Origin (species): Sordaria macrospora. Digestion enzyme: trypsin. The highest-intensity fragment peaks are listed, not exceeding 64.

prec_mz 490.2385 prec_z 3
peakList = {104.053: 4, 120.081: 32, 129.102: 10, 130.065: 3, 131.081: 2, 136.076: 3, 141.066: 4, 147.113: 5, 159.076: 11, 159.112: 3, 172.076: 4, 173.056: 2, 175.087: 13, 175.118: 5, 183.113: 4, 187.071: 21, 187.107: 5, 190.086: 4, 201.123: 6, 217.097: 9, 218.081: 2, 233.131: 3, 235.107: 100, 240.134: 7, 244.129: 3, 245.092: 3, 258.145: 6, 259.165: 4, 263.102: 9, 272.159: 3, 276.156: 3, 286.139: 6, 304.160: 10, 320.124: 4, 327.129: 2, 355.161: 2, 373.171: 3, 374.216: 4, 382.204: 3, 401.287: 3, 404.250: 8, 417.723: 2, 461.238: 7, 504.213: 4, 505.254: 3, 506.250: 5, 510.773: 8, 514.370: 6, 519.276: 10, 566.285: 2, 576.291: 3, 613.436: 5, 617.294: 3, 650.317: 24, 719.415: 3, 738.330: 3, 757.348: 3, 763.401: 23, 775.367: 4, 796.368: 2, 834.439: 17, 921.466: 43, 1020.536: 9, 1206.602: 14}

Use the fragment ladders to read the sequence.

Precursor at m/z 490.2385 and 3+, hence neutral mass 1467.694 Da.

y ions read from the C-terminal end; the starting point is water plus a proton (19.018):
y1 147.113: +128.095 = K
y2 276.156: +129.043 = E
y3 404.250: +128.094 = K
y4 519.276: +115.026 = D
y5 650.317: +131.041 = M
y6 763.401: +113.084 = L/I
y7 834.439: +71.038 = A
y8 921.466: +87.027 = S
y9 1020.536: +99.070 = V
y ion 1206.602: +186.066 = perhaps W, or A + D, or E + G (order unknown)
MH+ exceeds the last y ion by 262.10, corresponding to perhaps D + F, or M + M (order unknown)

b series, N-terminal residue first, counted from a proton (1.007):
b2 263.102: +262.095 = perhaps D + F, or M + M (order unknown)
b3 320.124: +57.022 = G

Joining the ladders at b 320.124 and y 1020.536: 129.05 = E

From these steps alone: [gap 262.095]GEVSALMDKEK. L = Leu or Ile.

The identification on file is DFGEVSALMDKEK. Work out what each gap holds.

DF weighs 262.095, for the gap of 262.095.
Peptide mass: 1467.692 Da (calculated).

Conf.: 0.99
Identified fragments: 104.053 is imm(M), 120.081 is imm(F), 129.102 is y1-H2O, 131.081 is internal SA-CO, 141.066 is internal SA-H2O, 147.113 is y1, 159.076 is internal SA, 159.112 is internal VS-CO, 187.071 is internal GE, 187.107 is internal VS, 235.107 is a2, 244.129 is internal DK, 245.092 is b2-H2O, 258.145 is y2-H2O, 263.102 is b2, 272.159 is internal SAL, 276.156 is y2, 286.139 is internal GEV, 320.124 is b3, 355.161 is internal DKE-H2O, 373.171 is internal DKE, 382.204 is y6^2+, 404.250 is y3, 417.723 is y7^2+, 461.238 is y8^2+, 504.213 is internal MDKE, 510.773 is y9^2+, 519.276 is y4, 566.285 is y10-H2O^2+, 650.317 is y5, 763.401 is y6, 834.439 is y7, 921.466 is y8, 1020.536 is y9, 1206.602 is y11
Looks chimeric with: RHPDYSVVLLLR, 3+, precursor 489.95. Ions: 175.118 is y1, 401.287 is y3, 506.250 is b4, 514.370 is y4, 613.436 is y5